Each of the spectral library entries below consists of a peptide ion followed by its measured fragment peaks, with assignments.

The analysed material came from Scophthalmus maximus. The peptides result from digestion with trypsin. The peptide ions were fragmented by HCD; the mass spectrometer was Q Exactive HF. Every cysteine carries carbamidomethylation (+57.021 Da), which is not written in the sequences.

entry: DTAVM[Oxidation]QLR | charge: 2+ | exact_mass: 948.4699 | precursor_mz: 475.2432
mass/charge | height | label
:--- | :--- | :---
693.357 | 100 | 
129.102 | 80 | 
563.297 | 75 | y4
580.273 | 53 | 
662.364 | 52 | y5
466.746 | 51 | 
143.118 | 51 | 
733.403 | 51 | y6
189.087 | 47 | a2
270.108 | 46 | b3-H2O
240.134 | 44 | 
199.071 | 43 | b2-H2O
669.403 | 43 | y6-CH4SO
175.119 | 35 | y1
451.231 | 32 | 
598.370 | 30 | y5-CH4SO
778.413 | 28 | 
217.082 | 28 | b2
144.065 | 28 | 
499.299 | 28 | y4-CH4SO
416.263 | 19 | y3
171.113 | 18 | 
411.232 | 17 | 
110.071 | 16 | 
288.119 | 15 | b3
199.181 | 12 | 
331.687 | 11 | y5++
353.219 | 11 | 
120.081 | 11 | 
720.413 | 10 | 
147.113 | 10 | 
222.125 | 9 | 
722.302 | 9 | 
171.077 | 9 | 
777.413 | 8 | 
244.167 | 8 | 
466.239 | 8 | precursor-H2O++
136.076 | 7 | 
457.737 | 7 | 
367.205 | 7 | y6++
Conf.: firm

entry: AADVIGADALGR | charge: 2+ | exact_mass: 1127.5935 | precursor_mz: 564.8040
mass/charge | height | label
:--- | :--- | :---
159.092 | 100 | 
659.346 | 71 | y7
941.414 | 64 | 
698.328 | 60 | 
826.388 | 54 | 
772.430 | 47 | y8
170.060 | 36 | 
258.109 | 35 | b3
285.087 | 31 | 
130.065 | 30 | 
611.297 | 29 | 
510.249 | 26 | 
232.141 | 21 | y2
363.181 | 20 | 
329.181 | 20 | a4
809.365 | 17 | 
302.113 | 16 | 
357.176 | 15 | b4
555.732 | 13 | 
132.081 | 12 | 
404.692 | 11 | 
175.119 | 10 | y1
202.086 | 8 | 
602.326 | 8 | y6
143.082 | 8 | b2
187.108 | 8 | 
416.261 | 8 | y4
986.530 | 7 | y10
871.500 | 7 | y9
120.081 | 7 | 
413.144 | 7 | 
808.376 | 6 | 
924.380 | 6 | 
531.289 | 6 | y5
547.228 | 6 | 
700.324 | 5 | 
650.326 | 5 | 
257.092 | 5 | 
430.172 | 5 | 
115.087 | 5 | a2
Conf.: firm

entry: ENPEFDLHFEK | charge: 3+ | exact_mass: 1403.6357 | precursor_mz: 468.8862
mass/charge | height | label
:--- | :--- | :---
120.081 | 100 | Imm-F
581.281 | 99 | y9++
226.083 | 68 | b2-H2O
387.857 | 67 | y9+++
199.108 | 65 | internal PE-CO
127.087 | 61 | 
227.104 | 57 | internal PE
782.492 | 52 | 
147.113 | 52 | y1
935.462 | 52 | y7
181.060 | 46 | 
129.102 | 42 | y1-H2O
209.056 | 41 | 
110.071 | 38 | Imm-H
1064.500 | 38 | y8
136.076 | 37 | 
199.072 | 35 | 
673.370 | 33 | y5
159.092 | 31 | 
337.187 | 29 | y5++
523.751 | 29 | y8-H2O++
423.224 | 28 | y3
560.284 | 27 | y4
789.377 | 26 | 
783.486 | 26 | 
489.196 | 25 | internal PEFD
661.359 | 22 | 
244.095 | 21 | b2
788.388 | 20 | y6
175.120 | 20 | 
130.066 | 19 | y2-NH3++
130.087 | 19 | y1-NH3
751.439 | 17 | 
139.050 | 16 | 
198.087 | 15 | 
563.776 | 15 | 
225.967 | 15 | 
823.427 | 15 | 
711.369 | 15 | 
288.205 | 14 | 
Conf.: firm